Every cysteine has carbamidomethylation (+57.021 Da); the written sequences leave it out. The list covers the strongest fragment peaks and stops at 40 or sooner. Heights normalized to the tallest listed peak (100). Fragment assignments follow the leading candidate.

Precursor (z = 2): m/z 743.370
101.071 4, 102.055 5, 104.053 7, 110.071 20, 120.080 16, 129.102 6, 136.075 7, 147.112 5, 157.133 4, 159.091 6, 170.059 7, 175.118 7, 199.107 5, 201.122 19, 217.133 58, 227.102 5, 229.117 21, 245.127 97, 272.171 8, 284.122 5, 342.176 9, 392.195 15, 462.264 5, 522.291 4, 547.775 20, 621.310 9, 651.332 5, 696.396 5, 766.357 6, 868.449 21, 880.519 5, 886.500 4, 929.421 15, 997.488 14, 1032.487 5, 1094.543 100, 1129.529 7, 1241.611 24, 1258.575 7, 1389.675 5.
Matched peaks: {"y1": 175.12, "y4": 462.26, "y8": 868.45, "y9": 997.49, "y10": 1094.54, "y10 2+": 547.78, "y11": 1241.61, "y11 2+": 621.31, "b2": 245.13, "b3": 392.20, "a2": 217.13, "int(PE-CO)": 199.11, "int(VT)": 201.12, "int(PE)": 227.10, "int(PEG)": 284.12, "immonium E": 102.06, "immonium F": 120.08, "immonium Y": 136.08}
Best match: PFFPEGSYVTSVR
Chance of being right: 0.99
Next best: none found
Molecular formula: C70H100N16O20 | Matched intensity: 72% | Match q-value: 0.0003 | Protein: Protocadherin-like protein (LOC116305706, A0A6P8J133) | Residues: 352-364 | Order taken from the database: P1-F2, G6-V9, T10-V12

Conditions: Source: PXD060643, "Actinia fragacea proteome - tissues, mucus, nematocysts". The sample analysed here came from Actinia fragacea. Sample conditions: extract: SDT buffer protein extract, trypsin digest. Proteolysis: trypsin. Measured on Q Exactive HF (HCD).